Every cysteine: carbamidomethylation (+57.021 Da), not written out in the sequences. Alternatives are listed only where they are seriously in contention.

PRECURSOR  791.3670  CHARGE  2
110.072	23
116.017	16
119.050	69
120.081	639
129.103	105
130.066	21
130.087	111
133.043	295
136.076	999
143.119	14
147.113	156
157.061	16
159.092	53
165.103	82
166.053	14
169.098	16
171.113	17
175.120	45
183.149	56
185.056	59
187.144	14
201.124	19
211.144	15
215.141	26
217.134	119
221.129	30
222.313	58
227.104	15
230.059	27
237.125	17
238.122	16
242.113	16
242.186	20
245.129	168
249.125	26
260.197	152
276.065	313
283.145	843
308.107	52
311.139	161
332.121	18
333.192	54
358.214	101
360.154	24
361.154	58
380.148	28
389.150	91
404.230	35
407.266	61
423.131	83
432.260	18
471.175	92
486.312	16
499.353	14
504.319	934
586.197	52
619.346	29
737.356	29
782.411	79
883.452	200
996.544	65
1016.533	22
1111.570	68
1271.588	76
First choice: YFCDITYDPFLK
Chance of being right: 99%
Runners-up: -
PTMs: only the fixed ones; Formula: C76H104N14O21S; Precursor mass error: -1.7 ppm; Explained intensity: 86%; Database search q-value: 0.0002; From protein: Uncharacterized protein (SMACR_02037, A0A8S8ZXK6); Taxon: Sordaria macrospora; Neutral mass: 1580.719 Da; Order taken from the database: Y1-F2
Ion assignments: 120.081 imm(F) | 129.103 y1-H2O | 130.087 y1-NH3 | 133.043 imm(C(cam)) | 136.076 imm(Y) | 147.113 y1 | 187.144 int. IT-CO | 215.141 int. IT | 217.134 int. PF-CO | 242.186 y2-H2O | 245.129 int. PF | 260.197 y2 | 276.065 int. CD | 283.145 a2 | 308.107 int. FC | 311.139 b2 | 358.214 int. PFL | 360.154 int. DPF | 380.148 int. TYD | 389.150 int. CDI | 407.266 y3 | 423.131 int. FCD | 471.175 b3 | 486.312 y4-H2O | 504.319 y4 | 586.197 b4 | 619.346 y5 | 782.411 y6 | 883.452 y7 | 996.544 y8 | 1111.570 y9 | 1271.588 y10

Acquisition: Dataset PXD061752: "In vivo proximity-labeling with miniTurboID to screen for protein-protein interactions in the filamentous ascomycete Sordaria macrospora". Source organism: Sordaria macrospora. Mycelium grown 3 days in BMM, biotin pulse; lysis, Strep-Tactin affinity capture of biotinylated proteins, SDS-PAGE, in-gel trypsin digestion, C18 StageTips; nanoLC C18 on Q Exactive HF, data-dependent top10 HCD; MaxQuant LFQ. Experimental condition: material: mycelium, biotin affinity-enriched proteins; medium: Biomalt maize medium. Digestion: trypsin. Data acquired on Q Exactive HF. Fragment m/z values are singly charged equivalents where a charge could be assigned, and as recorded otherwise.